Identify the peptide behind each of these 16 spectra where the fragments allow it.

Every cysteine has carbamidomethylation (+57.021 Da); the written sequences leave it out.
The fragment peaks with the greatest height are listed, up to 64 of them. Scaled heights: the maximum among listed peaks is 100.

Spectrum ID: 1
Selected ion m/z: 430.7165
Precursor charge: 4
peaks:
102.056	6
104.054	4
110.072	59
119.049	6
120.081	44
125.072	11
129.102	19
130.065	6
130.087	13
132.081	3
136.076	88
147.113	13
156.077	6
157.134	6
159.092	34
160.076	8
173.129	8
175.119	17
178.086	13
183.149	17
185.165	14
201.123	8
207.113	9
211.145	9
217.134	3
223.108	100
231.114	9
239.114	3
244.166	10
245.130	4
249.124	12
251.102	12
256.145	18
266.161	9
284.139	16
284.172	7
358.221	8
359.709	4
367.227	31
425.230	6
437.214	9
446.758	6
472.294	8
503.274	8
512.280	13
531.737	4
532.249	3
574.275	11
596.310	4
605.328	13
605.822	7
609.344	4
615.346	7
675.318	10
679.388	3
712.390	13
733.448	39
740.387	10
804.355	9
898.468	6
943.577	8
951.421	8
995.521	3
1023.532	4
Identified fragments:
mz,ion
223.108,a2
136.076,immonium Y
110.072,immonium H
159.092,immonium W
129.102,y1-H2O
256.145,internal PW-CO
284.139,internal PW
512.280,y9^2
130.087,y1-NH3
147.113,y1
251.102,b2
266.161,y2-H2O
284.172,y2
446.758,y8^2
104.054,immonium M
679.388,y6
Proposed sequence: SYYPWMGRPGQLHK
Chance of being right: 0.99
Molecular formula: C80H114N22O19S
Error: +1.0 ppm
Intensity explained: 47%
Backbone bonds with an ion: 6 of 13
Source protein: Tryptophan synthase (trp-3, P13228)
Stretches of unproven order: S1-Y2, Y3-W5, G7-R8, P9-L12

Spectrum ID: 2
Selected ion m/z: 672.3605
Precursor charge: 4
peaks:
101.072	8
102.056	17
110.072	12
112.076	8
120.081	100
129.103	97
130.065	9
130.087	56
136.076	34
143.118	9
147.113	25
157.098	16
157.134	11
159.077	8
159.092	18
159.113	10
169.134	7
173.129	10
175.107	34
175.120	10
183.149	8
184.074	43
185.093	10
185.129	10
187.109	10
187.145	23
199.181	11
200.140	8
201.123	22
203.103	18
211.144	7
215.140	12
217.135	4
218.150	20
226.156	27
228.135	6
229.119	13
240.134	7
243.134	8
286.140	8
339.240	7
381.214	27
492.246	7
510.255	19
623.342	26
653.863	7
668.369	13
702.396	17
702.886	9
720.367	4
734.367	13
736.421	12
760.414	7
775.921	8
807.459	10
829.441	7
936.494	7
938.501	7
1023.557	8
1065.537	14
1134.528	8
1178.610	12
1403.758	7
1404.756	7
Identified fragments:
mz,ion
120.081,immonium F
129.103,y1-H2O
130.087,y1-NH3
175.107,a2
136.076,immonium Y
226.156,internal PK
381.214,y3
623.342,y5
147.113,y1
187.145,internal TL-CO
201.123,y2-NH3
218.150,y2
510.255,y4
203.103,b2
102.056,immonium E
702.396,y12^2
1065.537,y9
1178.610,y10
736.421,y6
215.140,internal TL
157.134,internal AL-CO
185.129,internal AL
185.093,b2-H2O
807.459,y7
159.113,internal SV-CO
187.109,internal SV
286.140,b3-H2O
1023.557,b18-H2O^2
243.134,internal LE
775.921,y13^2
200.140,y2-H2O
492.246,y4-H2O
1404.756,y12 M+1
1403.758,y12
339.240,internal PKL
936.494,y8
653.863,y11^2
Proposed sequence: TTTLKEFESVFPKLEEALLEYAK
Chance of being right: 0.99
Molecular formula: C125H196N26O39
Error: -0.9 ppm
Intensity explained: 73%
Backbone bonds with an ion: 14 of 22
Source protein: Farnesyl pyrophosphate synthase (fpp, Q92250)
Stretches of unproven order: T3-V10

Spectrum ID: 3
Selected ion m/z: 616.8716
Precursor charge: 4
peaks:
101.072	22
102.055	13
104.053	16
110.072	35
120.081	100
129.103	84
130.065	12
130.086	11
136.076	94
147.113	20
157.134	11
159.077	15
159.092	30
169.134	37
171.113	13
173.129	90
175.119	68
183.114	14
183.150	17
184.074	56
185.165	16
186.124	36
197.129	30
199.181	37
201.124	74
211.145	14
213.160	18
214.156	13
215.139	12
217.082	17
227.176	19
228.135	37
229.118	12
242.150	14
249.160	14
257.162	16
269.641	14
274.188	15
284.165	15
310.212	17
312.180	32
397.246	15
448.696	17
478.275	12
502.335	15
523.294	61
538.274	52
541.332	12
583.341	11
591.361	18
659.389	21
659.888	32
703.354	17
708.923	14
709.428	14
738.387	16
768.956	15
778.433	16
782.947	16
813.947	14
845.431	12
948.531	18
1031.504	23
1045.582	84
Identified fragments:
mz,ion
173.129,a2
1045.582,y9
201.124,b2
175.119,y1
523.294,y9^2
538.274,y4
110.072,immonium H
312.180,y2
101.072,immonium Q
948.531,y8
310.212,internal PVL
257.162,internal AGK
738.387,y6
397.246,internal ISPV
183.114,b2-H2O
269.641,y4^2
242.150,internal LAG
102.055,immonium E
541.332,b5
Proposed sequence: SLVQLISPVLLAGKPPLTVPEHR
Chance of being right: 0.90
Molecular formula: C114H194N30O30
Error: -0.2 ppm
Intensity explained: 38%
Backbone bonds with an ion: 8 of 22
Source protein: Dol-P-Man:Man(5)GlcNAc(2)-PP-Dol alpha-1,3-mannosyltransferase (alg-3, Q9C1K8)
Stretches of unproven order: S1-L2, V3-L5, I6-K14, P16-L17, T18-V19, P20-E21

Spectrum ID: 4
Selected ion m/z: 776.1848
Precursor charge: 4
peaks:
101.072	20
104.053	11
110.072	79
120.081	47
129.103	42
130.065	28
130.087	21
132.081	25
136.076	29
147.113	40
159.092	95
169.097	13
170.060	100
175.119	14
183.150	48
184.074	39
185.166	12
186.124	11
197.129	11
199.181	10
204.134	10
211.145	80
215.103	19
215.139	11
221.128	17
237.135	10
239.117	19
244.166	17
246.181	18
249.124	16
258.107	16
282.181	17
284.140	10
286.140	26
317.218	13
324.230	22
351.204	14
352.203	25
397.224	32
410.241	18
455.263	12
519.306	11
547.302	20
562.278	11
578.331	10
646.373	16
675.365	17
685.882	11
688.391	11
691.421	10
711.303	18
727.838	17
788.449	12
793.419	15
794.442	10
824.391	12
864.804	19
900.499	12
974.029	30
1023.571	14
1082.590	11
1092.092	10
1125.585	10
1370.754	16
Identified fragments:
mz,ion
159.092,immonium W
110.072,immonium H
120.081,immonium F
129.103,y1-H2O
147.113,y1
397.224,b3
974.029,y18^2
136.076,immonium Y
324.230,internal PLL
130.087,y1-NH3
547.302,internal PLAQH
101.072,immonium Q
864.804,y24^3
246.181,y2
410.241,internal PLAQ
282.181,internal PLA
1370.754,y13
793.419,y15^2
1023.571,y19^2
317.218,y3
900.499,y17^2
685.882,y13^2
284.140,b2
1092.092,y20^2
578.331,b10^2
Proposed sequence: WPLLPLAQHVFTLTNPYAARPAQQAAVK
Chance of being right: 0.90
Molecular formula: C146H225N39O36
Error: +4.1 ppm
Intensity explained: 46%
Backbone bonds with an ion: 12 of 27
Source protein: Proteasome regulatory particle (rpn-7, Q7RZ97)
Stretches of unproven order: W1-P2, P5-Q8, T12-L13, T14-N15, P16-A25

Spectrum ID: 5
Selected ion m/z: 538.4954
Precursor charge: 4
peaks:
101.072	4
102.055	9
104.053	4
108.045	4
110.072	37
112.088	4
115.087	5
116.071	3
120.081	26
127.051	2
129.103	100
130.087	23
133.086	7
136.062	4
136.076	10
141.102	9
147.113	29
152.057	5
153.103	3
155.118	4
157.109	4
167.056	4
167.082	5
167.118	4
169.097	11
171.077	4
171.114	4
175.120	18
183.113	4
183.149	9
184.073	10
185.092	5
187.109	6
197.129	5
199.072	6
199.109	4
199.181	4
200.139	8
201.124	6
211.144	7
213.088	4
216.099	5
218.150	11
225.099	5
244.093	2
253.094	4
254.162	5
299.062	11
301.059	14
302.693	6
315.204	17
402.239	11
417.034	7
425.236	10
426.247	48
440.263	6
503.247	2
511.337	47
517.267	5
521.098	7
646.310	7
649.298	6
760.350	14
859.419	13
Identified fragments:
mz,ion
129.103,y1-H2O
110.072,immonium H
147.113,y1
130.087,y1-NH3
315.204,y3
760.350,y7
859.419,y8
402.239,y4
218.150,y2
102.055,immonium E
200.139,y2-H2O
646.310,y6
201.124,y2-NH3
517.267,y5
171.077,b2-H3PO4
Proposed sequence: TS(ph)GEHSKEDIKVNEDSPAK
Chance of being right: 0.60
Close rivals: TSGEHS(ph)KEDIKVNEDSPAK [0.25]; T(ph)SGEHSKEDIKVNEDSPAK [0.10]
Source protein: Glucan synthesis regulatory protein (cot-2, P38678)

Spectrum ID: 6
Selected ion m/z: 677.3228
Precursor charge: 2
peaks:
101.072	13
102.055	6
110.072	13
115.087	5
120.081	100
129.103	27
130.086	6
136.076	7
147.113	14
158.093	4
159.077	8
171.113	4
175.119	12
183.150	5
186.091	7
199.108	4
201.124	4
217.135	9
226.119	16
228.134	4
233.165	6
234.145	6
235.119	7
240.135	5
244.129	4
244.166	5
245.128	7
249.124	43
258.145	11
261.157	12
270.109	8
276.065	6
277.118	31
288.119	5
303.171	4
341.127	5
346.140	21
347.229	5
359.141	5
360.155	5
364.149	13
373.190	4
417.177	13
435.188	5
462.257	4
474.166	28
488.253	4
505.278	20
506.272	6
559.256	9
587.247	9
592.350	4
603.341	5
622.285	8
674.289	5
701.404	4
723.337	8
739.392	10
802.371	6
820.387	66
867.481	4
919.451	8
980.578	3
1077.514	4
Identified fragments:
mz,ion
120.081,immonium F
820.387,y7
249.124,a2
277.118,b2
474.166,internal PTCD
129.103,y1-H2O
346.140,b3-H2O
147.113,y1
364.149,b3
417.177,b4-H2O
258.145,internal SAV
587.247,internal PTCDL
622.285,y5
270.109,internal ESA-H2O
159.077,internal SA
919.451,y8
723.337,y6
234.145,y2
102.055,immonium E
130.086,y1-NH3
802.371,y7-H2O
276.065,internal CD
435.188,b4
359.141,internal PTC
347.229,y3
341.127,internal PTC-H2O
288.119,internal ESA
240.135,internal SAV-H2O
171.113,internal AV
462.257,y4
199.108,internal PT
1077.514,y10
201.124,internal LS
Proposed sequence: FESAVPTCDLSK
Chance of being right: 0.99
Molecular formula: C58H92N14O21S
Error: +2.1 ppm
Intensity explained: 69%
Backbone bonds with an ion: 10 of 11
Source protein: Malate dehydrogenase (NCU04122, F5HG64)
Stretches of unproven order: F1-E2

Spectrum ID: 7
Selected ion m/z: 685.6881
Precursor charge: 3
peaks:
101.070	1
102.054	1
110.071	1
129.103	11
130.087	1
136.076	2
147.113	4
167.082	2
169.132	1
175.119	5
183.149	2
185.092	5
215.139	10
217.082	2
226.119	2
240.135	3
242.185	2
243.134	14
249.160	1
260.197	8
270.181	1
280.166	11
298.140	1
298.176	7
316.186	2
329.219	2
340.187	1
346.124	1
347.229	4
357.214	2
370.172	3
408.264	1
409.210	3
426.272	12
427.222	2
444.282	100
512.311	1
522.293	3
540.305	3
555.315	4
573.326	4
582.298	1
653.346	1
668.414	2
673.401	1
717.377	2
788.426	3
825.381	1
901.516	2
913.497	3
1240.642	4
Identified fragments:
mz,ion
243.134,b2
129.103,y1-H2O
215.139,a2
260.197,y2
1240.642,y11
147.113,y1
913.497,y8
242.185,y2-H2O
717.377,y6
101.070,immonium Q
130.087,y1-NH3
102.054,immonium E
Proposed sequence: IEVSEEKPETPVAQEEIK
Chance of being right: 0.90
Molecular formula: C89H147N21O34
Error: +0.3 ppm
Intensity explained: 23%
Backbone bonds with an ion: 6 of 17
Source protein: Uncharacterized protein (NCU01283, V5IMD1)
Stretches of unproven order: I1-E2, V3-K7, P8-T10, P11-V12, A13-E16

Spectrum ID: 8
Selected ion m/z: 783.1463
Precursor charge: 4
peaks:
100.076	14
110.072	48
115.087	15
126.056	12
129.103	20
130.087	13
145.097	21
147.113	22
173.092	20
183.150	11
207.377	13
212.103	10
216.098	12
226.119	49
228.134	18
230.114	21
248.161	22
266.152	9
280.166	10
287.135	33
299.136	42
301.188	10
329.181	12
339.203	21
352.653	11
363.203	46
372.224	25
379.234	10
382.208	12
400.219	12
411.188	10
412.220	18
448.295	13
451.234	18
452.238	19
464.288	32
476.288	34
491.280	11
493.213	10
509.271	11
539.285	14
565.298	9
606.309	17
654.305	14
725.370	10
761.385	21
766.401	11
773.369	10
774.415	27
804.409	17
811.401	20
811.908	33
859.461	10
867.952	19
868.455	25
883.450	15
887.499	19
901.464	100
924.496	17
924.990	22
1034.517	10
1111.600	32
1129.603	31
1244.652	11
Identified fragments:
mz,ion
901.464,y8
110.072,immonium H
363.203,internal PPPA
299.136,b3-H3PO4
476.288,internal PPPAL
1111.600,y10
1129.603,y20^2
774.415,b8-H3PO4
147.113,y1
248.161,y2
339.203,internal LPQ
230.114,b2
129.103,y1-H2O
173.092,y3-H2O^2
887.499,b9-H3PO4
451.234,y8^2
412.220,b4-H3PO4
804.409,y7
606.309,y5
883.450,y8-H2O
539.285,internal PPTDK
130.087,y1-NH3
509.271,b5-H3PO4
491.280,y4
411.188,internal PPTD
379.234,internal PPAL
212.103,b2-H2O
266.152,internal PPA
Proposed sequence: TQS(ph)LPPPALPQLVAEQHMPIPPTDKDTK
Chance of being right: 0.80
Close rivals: T(ph)QSLPPPALPQLVAEQHMPIPPTDKDTK [0.05]
Source protein: Nucleolar essential protein 1 (NCU02428, V5IKE3)

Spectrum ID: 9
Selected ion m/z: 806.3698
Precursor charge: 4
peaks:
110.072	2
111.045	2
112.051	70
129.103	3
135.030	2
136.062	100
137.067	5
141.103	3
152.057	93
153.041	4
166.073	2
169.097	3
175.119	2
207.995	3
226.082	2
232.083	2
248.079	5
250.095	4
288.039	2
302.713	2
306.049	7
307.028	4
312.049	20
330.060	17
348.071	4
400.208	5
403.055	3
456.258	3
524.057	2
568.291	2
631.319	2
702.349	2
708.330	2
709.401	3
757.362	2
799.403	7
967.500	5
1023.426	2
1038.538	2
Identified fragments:
mz,ion
799.403,y8
967.500,y10
400.208,y8^2
631.319,y6
702.349,y7
110.072,immonium H
1038.538,y11
175.119,y1
1023.426,b10
Proposed sequence: NNHQNGSSPSPPSSNTSKS(ph)PVAPAPAGNSTPR
Chance of being right: 0.30
Close rivals: NNHQNGSSPSPPSSNTS(ph)KSPVAPAPAGNSTPR [0.05]; NNHQNGSSPSPPSS(ph)NTSKSPVAPAPAGNSTPR [0.05]; NNHQNGSSPSPPS(ph)SNTSKSPVAPAPAGNSTPR [0.05]

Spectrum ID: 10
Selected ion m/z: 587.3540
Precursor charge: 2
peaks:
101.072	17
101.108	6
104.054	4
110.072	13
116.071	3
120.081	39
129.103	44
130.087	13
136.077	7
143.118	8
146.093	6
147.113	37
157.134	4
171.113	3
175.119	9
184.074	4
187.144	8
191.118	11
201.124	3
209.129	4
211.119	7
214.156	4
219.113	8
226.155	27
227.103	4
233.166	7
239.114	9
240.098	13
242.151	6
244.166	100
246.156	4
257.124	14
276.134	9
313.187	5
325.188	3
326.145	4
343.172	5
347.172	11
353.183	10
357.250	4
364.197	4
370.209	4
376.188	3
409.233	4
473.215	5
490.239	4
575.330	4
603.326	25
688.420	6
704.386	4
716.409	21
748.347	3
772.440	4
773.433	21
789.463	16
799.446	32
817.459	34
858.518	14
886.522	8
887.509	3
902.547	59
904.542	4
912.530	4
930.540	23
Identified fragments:
mz,ion
244.166,y2
902.547,a8
129.103,y1-H2O
120.081,immonium F
147.113,y1
817.459,b7
799.446,b7-H2O
226.155,y2-H2O
603.326,b5
930.540,b8
716.409,b6
789.463,a7
130.087,y1-NH3
211.119,b2-NH3
688.420,a6
101.108,immonium K
343.172,b3
473.215,b4-NH3
326.145,b3-NH3
912.530,b8-H2O
409.233,b7^2
357.250,y3
575.330,a5
490.239,b4
376.188,internal DFL
Proposed sequence: ARDFLLTLPK
Chance of being right: 0.99
Molecular formula: C55H92N14O14
Error: +1.5 ppm
Intensity explained: 65%
Backbone bonds with an ion: 7 of 9
Source protein: SsDNA binding protein (NCU00137, U9W337)
Stretches of unproven order: A1-D3

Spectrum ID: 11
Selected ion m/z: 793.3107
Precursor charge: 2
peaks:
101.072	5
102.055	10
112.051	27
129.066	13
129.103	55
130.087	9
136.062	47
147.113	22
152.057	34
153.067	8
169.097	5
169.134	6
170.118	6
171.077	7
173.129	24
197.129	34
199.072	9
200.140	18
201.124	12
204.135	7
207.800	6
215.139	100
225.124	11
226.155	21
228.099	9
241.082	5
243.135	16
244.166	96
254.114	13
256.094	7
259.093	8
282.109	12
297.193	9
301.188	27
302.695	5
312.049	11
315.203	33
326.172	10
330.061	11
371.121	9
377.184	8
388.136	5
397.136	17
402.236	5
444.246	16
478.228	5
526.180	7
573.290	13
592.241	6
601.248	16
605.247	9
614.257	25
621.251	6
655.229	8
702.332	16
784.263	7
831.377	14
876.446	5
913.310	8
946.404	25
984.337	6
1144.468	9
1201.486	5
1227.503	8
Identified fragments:
mz,ion
215.139,a2
244.166,y2
129.103,y1-H2O
315.203,y3
946.404,y8
147.113,y1
226.155,y2-H2O
702.332,y6
243.135,b2
444.246,y4
831.377,y7
573.290,y5
225.124,b2-H2O
326.172,b3-H2O
102.055,a1
130.087,y1-NH3
297.193,y3-H2O
1144.468,y10-H3PO4
388.136,internal EEE
Proposed sequence: EITS(ph)EDEEEEAPK
Chance of being right: 0.70
Close rivals: EIT(ph)SEDEEEEAPK [0.25]
Source protein: FK506-binding protein 4 (fkr-4, Q7SCN0)

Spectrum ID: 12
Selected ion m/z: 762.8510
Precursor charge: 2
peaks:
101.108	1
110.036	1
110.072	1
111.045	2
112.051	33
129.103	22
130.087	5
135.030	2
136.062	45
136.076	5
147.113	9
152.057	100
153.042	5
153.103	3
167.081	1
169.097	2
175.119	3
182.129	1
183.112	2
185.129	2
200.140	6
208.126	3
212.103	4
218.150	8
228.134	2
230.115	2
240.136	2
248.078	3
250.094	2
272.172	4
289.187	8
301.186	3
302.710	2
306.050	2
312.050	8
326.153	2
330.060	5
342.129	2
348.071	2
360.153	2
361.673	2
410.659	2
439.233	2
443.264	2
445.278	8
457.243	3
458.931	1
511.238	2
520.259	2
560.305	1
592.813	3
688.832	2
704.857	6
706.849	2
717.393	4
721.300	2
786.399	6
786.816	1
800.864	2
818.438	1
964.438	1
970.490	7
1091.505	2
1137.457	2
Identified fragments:
mz,ion
129.103,y1-H2O
147.113,y1
289.187,y3
218.150,y2
445.278,y5
970.490,y10
200.140,b2
786.399,y8
130.087,y1-NH3
457.243,b5-H3PO4
301.186,b3
520.259,y11-H3PO4^2
721.300,b7-H2O
183.112,b2-NH3
1137.457,b11
560.305,y6
101.108,a1
182.129,b2-H2O
Proposed sequence: KATSS(ph)PSPEDGVAAK
Chance of being right: 0.85
Close rivals: KATS(ph)SPSPEDGVAAK [0.10]
Molecular formula: C60H102N17O27P
Error: +0.4 ppm
Intensity explained: 25%
Backbone bonds with an ion: 10 of 14
Source protein: Pinin/SDK/MemA protein domain-containing protein (NCU00349, Q7RZL6)
Stretches of unproven order: K1-A2, S4-S5, P6-S7, P8-E9

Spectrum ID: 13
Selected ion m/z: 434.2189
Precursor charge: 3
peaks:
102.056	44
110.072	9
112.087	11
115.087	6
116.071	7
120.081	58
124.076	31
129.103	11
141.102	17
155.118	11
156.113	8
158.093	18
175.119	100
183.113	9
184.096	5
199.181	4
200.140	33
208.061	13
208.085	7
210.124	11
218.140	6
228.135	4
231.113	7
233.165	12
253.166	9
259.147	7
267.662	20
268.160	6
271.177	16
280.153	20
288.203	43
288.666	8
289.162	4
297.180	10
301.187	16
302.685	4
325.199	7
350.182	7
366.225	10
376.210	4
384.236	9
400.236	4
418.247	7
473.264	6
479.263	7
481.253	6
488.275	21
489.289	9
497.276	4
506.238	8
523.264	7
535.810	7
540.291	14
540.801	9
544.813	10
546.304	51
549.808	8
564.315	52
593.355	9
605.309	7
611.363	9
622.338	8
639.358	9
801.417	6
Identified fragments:
mz,ion
175.119,y1
120.081,immonium F
564.315,y4
546.304,y4-H2O
102.056,immonium E
288.203,y2
200.140,a2
488.275,y8-H3PO4^2
158.093,y1-NH3
271.177,y2-NH3
540.291,b5-H3PO4
112.087,immonium R-NH3
210.124,b2-H2O
366.225,b3-H2O
544.813,y9-H3PO4^2
384.236,b3
639.358,b6-H3PO4
418.247,y3-NH3
218.140,y3^2
228.135,b2
Proposed sequence: NIRSS(ph)VEFLR
Chance of being right: 0.50
Close rivals: NIRS(ph)SVEFLR [0.45]
Source protein: non-specific serine/threonine protein kinase (stk-38, Q7SBC1)

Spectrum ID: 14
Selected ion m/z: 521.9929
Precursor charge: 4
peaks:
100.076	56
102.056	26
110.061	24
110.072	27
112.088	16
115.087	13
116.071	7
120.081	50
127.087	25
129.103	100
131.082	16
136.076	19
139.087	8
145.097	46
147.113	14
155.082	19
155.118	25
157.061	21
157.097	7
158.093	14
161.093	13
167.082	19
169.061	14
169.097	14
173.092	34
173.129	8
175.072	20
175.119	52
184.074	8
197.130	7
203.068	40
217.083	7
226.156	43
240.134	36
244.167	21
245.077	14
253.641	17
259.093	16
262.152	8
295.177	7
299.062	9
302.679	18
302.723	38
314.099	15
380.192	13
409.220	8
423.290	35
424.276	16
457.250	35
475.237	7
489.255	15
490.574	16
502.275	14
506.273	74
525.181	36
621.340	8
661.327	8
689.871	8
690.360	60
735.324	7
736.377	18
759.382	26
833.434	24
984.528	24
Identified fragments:
mz,ion
506.273,y4
690.360,y6
175.119,y1
120.081,immonium F
145.097,a2
173.092,b2
102.056,immonium E
759.382,y7-H3PO4
984.528,y9-H3PO4
155.082,b2-H2O
253.641,y4^2
112.088,immonium R-NH3
158.093,y1-NH3
380.192,y7-H3PO4^2
621.340,y11-H3PO4^2
262.152,y2
661.327,y11-H2O^2
409.220,y3
Proposed sequence: ATSDEEIEKPKS(ph)PSPFSR
Chance of being right: 0.98
Molecular formula: C86H138N23O35P
Error: -1.8 ppm
Intensity explained: 34%
Backbone bonds with an ion: 6 of 17
Source protein: PH domain-containing protein (NCU00935, Q7SFB2)
Stretches of unproven order: A1-T2, S3-S12, P13-S14

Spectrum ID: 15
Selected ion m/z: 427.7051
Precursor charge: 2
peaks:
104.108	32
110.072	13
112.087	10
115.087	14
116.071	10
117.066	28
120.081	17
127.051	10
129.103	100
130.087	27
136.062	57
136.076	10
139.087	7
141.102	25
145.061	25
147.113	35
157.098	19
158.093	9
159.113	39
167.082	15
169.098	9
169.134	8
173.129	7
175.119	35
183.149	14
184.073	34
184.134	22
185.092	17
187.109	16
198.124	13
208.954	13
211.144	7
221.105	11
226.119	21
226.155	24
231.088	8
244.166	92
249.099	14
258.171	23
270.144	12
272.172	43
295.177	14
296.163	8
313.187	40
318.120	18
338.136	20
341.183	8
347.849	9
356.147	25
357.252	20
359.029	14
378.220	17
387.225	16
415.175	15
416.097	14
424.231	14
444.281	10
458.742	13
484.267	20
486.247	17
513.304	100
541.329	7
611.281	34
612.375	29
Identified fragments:
mz,ion
129.103,y1-H2O
513.304,y5-H3PO4
244.166,y2
313.187,y3-H3PO4
147.113,y1
611.281,y5
612.375,y6-H3PO4
117.066,a2
130.087,y1-NH3
145.061,b2
226.155,y2-H2O
226.119,b3-H2O
387.225,internal SVSL
127.051,b2-H2O
Proposed sequence: GSVSLS(ph)PK
Chance of being right: 0.90
Close rivals: GSVS(ph)LSPK [0.05]
Molecular formula: C33H60N9O15P
Error: +1.2 ppm
Intensity explained: 41%
Backbone bonds with an ion: 4 of 7
Source protein: LIM zinc-binding domain-containing protein (NCU06668, Q1K6Y8)
Stretches of unproven order: G1-S2, S4-S6

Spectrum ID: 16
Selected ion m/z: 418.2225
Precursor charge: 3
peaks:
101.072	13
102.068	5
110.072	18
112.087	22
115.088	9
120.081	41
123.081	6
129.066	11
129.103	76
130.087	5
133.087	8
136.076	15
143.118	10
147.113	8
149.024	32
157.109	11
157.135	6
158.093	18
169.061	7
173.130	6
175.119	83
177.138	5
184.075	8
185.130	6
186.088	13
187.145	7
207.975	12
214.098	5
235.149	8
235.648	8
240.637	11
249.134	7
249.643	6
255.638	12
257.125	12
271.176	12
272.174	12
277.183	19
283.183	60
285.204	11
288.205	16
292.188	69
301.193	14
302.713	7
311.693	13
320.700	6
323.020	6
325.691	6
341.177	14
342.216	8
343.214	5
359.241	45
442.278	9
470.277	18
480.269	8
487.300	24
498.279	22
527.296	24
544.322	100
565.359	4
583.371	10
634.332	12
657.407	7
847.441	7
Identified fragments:
mz,ion
544.322,y5
175.119,y1
359.241,y3
487.300,y4
527.296,y5-NH3
498.279,b5-H3PO4
112.087,immonium R-NH3
470.277,y4-NH3
158.093,y1-NH3
288.205,y2
101.072,immonium Q
257.125,internal GQA
271.176,y2-NH3
285.204,b2
157.109,y1-H2O
342.216,y3-NH3
657.407,y6
249.643,b5-H3PO4^2
Proposed sequence: RKS(ph)SGLGQALR
Chance of being right: 0.50
Close rivals: RKSS(ph)GLGQALR [0.45]
Source protein: Longevity-assurance protein 1 (NCU00008, Q7RY97)

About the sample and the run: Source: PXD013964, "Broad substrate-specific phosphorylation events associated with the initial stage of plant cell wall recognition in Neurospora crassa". The sample was sourced from Neurospora crassa. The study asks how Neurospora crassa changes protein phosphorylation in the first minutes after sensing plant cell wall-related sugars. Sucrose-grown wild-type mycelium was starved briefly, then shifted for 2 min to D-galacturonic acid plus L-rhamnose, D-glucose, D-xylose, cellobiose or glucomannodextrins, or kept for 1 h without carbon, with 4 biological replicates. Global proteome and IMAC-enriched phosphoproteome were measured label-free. enzyme=trypsin. Recorded on Q Exactive.